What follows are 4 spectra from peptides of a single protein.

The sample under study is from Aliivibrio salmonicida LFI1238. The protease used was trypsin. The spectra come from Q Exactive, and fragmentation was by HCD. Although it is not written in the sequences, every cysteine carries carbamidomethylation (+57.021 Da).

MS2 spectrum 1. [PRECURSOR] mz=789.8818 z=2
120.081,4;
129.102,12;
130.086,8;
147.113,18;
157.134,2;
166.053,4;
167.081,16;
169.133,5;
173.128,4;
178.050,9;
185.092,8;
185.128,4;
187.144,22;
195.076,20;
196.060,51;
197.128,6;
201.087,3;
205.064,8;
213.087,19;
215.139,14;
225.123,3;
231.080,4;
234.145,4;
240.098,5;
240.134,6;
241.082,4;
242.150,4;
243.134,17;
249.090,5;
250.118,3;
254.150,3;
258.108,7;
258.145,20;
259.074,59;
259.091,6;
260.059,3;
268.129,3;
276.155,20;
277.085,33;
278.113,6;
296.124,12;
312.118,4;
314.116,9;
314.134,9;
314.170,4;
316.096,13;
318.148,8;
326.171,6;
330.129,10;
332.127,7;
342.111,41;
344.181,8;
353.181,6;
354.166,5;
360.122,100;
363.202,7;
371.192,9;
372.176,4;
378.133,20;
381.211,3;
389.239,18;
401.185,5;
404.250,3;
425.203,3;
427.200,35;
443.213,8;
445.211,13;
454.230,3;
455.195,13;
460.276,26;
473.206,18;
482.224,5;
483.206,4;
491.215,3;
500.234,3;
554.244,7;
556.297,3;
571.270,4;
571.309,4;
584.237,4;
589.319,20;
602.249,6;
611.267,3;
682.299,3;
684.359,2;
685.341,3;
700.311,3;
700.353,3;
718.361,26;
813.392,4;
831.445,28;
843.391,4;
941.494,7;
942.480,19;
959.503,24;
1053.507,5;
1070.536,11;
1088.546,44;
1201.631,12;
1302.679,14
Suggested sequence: EM(+15.99)TLEQLEEALEK, probability 99%
Peak identities: y1-H2O 129.102; y1-NH3 130.086; y1 147.113; internal AL-CO 157.134; internal AL 185.128; internal TL-CO 187.144; internal TL-H2O 197.128; internal EA 201.087; b2-CH4SO 213.087; internal TL 215.139; internal LE-H2O 225.123; internal EQ-H2O 240.098; internal EE-H2O 241.082; internal QL 242.150; internal LE 243.134; a2 249.090; internal EQ 258.108; y2-H2O 258.145; b2-H2O 259.074; internal EE 259.091; y2 276.155; b2 277.085; internal EEA-H2O 312.118; b3-CH4SO 314.134; internal EAL 314.170; internal TLE-H2O 326.171; internal EEA 330.129; internal TLE 344.181; internal LEQ-H2O 353.181; internal LEE-H2O 354.166; b3-H2O 360.122; internal LEQ 371.192; internal LEE 372.176; b3 378.133; y3 389.239; internal LEEA 443.213; y4 460.276; b4-H2O 473.206; b4 491.215; internal EQLE 500.234; y5-H2O 571.309; y5 589.319; b5-H2O 602.249; y6-H2O 700.353; y6 718.361; y7 831.445; b7-H2O 843.391; y8-H2O 941.494; y8-NH3 942.480; y8 959.503; y9-H2O 1070.536; y9 1088.546; y10 1201.631; y11 1302.679

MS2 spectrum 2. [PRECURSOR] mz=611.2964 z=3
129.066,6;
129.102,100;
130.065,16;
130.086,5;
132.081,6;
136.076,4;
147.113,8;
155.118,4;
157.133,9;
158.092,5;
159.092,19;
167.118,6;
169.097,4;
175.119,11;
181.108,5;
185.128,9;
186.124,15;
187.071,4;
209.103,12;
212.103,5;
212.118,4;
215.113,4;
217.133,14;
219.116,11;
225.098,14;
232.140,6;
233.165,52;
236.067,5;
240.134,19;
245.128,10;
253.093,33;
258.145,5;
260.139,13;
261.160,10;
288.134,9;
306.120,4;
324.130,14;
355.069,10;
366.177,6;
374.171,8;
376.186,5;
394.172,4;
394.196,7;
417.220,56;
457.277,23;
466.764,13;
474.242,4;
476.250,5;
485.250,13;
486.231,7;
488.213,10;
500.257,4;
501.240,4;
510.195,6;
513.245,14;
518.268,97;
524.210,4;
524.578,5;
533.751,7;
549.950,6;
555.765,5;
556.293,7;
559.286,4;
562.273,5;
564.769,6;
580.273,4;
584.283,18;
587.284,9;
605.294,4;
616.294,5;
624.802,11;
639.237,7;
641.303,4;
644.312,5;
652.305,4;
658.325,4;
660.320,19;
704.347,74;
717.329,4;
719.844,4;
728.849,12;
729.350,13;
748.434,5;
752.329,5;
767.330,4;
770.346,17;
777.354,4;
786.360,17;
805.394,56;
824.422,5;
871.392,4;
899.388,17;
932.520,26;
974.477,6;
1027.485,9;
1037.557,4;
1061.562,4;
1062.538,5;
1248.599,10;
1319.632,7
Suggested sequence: FLDHAGEEKTWTGQGR, probability 99%
Peak identities: internal AG 129.066; y1-NH3 158.092; Imm-W 159.092; y1 175.119; internal HA-CO 181.108; internal GE 187.071; internal HA 209.103; y2-NH3 215.113; internal DH-CO 225.098; y2 232.140; a2 233.165; internal EK-H2O 240.134; internal DH 253.093; internal EK 258.145; internal TW-CO 260.139; b2 261.160; internal TW 288.134; internal DHA 324.130; internal LDH 366.177; b3 376.186; y7-H2O^2 394.196; y4 417.220; a4 485.250; y5-H2O 500.257; y5-NH3 501.240; b4 513.245; y5 518.268; y14^3 524.578; b10-H2O^2 555.765; y15^3 562.273; b10^2 564.769; b5 584.283; y10-H2O^2 587.284; parent-H2O^3 605.294; y11-NH3^2 616.294; y11^2 624.802; b6 641.303; y12^2 660.320; y6 704.347; y13-H2O^2 719.844; y13^2 728.849; y13^2 M+1 729.350; b7-H2O 752.329; b7 770.346; y14-H2O^2 777.354; y14^2 786.360; y7 805.394; a8 871.392; b8 899.388; b9 1027.485; y9 1062.538; y11 1248.599; y12 1319.632
Probably mixed in: GKPFENVEPSYKPNVK (3+, m/z 611.66): y1 147.113; b2 186.124; y4 457.277; b5 559.286; y6 748.434; y8 932.520; y9 1061.562

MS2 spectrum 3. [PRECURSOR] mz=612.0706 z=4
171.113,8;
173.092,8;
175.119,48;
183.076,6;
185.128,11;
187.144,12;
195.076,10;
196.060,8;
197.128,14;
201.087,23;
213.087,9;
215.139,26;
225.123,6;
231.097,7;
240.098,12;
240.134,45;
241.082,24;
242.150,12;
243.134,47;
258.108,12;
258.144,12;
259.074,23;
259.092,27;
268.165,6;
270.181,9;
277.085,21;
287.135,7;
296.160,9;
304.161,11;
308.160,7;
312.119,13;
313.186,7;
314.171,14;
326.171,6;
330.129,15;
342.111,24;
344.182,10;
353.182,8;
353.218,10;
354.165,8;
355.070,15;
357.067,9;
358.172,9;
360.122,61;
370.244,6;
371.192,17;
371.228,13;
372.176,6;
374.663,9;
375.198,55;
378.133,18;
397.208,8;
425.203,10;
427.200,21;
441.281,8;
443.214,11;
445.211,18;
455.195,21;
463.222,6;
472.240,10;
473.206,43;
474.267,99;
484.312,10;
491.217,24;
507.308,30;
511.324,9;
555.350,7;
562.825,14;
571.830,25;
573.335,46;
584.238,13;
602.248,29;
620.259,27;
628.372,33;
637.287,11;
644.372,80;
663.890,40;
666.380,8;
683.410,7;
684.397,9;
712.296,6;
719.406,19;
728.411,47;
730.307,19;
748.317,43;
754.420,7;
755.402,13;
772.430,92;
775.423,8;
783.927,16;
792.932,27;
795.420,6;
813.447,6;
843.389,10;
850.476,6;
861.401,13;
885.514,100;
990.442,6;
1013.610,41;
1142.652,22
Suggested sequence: EM(+15.99)TLEQLEEALEKLQAVVAER, probability 99%
Peak identities: internal AV 171.113; internal EA-CO 173.092; y1 175.119; internal EA-H2O 183.076; internal AL 185.128; internal TL-CO 187.144; internal TL-H2O 197.128; internal EA 201.087; b2-CH4SO 213.087; internal TL 215.139; internal LE-H2O 225.123; internal EE-CO 231.097; internal EQ-H2O 240.098; internal EK-H2O 240.134; internal EE-H2O 241.082; internal QL 242.150; internal LE 243.134; internal EQ 258.108; internal EK 258.144; b2-H2O 259.074; internal EE 259.092; internal AVV 270.181; b2 277.085; y2-NH3 287.135; internal EAL-H2O 296.160; y2 304.161; internal EEA-H2O 312.119; internal LQA 313.186; internal EAL 314.171; internal TLE-H2O 326.171; internal EEA 330.129; internal TLE 344.182; internal LEQ-H2O 353.182; internal LEK-H2O 353.218; internal LEE-H2O 354.165; y3-NH3 358.172; b3-H2O 360.122; internal KLQ 370.244; internal LEQ 371.192; internal LEK 371.228; internal LEE 372.176; y3 375.198; b3 378.133; internal KLQA 441.281; internal LEEA 443.214; a4 463.222; internal TLEQ 472.240; b4-H2O 473.206; y4 474.267; internal LEKL 484.312; b4 491.217; y9^2 507.308; y10-H2O^2 562.825; y10^2 571.830; y5 573.335; b5-H2O 602.248; b5 620.259; y11^2 628.372; y6 644.372; y12^2 663.890; y13-H2O^2 719.406; y13^2 728.411; b6-H2O 730.307; b6 748.317; y7-H2O 754.420; y7-NH3 755.402; y7 772.430; y14-H2O^2 783.927; y14^2 792.932; b7-H2O 843.389; b7 861.401; y8 885.514; b8 990.442; y9 1013.610; y10 1142.652

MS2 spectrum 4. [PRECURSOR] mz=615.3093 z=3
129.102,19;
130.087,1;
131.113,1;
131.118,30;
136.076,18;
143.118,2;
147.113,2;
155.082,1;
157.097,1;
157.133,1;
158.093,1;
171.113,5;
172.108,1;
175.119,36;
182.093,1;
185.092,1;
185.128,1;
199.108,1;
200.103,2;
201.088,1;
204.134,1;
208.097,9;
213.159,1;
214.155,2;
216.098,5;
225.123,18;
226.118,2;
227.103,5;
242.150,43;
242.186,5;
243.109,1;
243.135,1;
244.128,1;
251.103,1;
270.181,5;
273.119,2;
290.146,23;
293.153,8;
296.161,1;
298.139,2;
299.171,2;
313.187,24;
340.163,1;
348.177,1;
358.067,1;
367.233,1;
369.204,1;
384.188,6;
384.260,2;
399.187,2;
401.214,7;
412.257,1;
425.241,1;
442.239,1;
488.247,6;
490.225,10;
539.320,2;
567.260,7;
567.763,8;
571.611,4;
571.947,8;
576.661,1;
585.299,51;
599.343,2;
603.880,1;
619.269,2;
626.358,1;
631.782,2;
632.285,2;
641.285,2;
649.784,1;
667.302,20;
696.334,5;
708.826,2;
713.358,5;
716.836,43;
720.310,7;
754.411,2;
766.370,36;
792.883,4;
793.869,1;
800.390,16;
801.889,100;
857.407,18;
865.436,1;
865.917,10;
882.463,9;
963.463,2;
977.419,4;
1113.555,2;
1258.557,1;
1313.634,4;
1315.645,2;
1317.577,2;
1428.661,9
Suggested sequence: LQAVVAERQETEAEDR, probability 99%
Peak identities: internal AV-CO 143.118; y1-NH3 158.093; internal AV 171.113; internal QA-CO 172.108; y1 175.119; internal QA 200.103; internal AE 201.088; a2 214.155; b2-NH3 225.123; b2 242.150; internal AVV 270.181; y2-NH3 273.119; y2 290.146; b3-NH3 296.161; internal QAV 299.171; b3 313.187; a4 384.260; b4 412.257; y4 490.225; y9^2 567.260; y9^2 M+1 567.763; y5 619.269; y10^2 631.782; y10^2 M+1 632.285; y11^2 667.302; y12^2 716.836; y6 720.310; y13^2 766.370; y14-H2O^2 792.883; y14^2 801.889; y15-NH3^2 857.407; y15^2 865.917; y8 977.419

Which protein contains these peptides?
DNA-binding protein (VSAL_I2145, B6EIG2).

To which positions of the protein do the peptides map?
EMTLEQLEEALEK (23-35), EMTLEQLEEALEKLQAVVAER (23-43), LQAVVAERQETEAEDR (36-51), FLDHAGEEKTWTGQGR (102-117).

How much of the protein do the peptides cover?
Out of 137 residues, 45; that is 33%.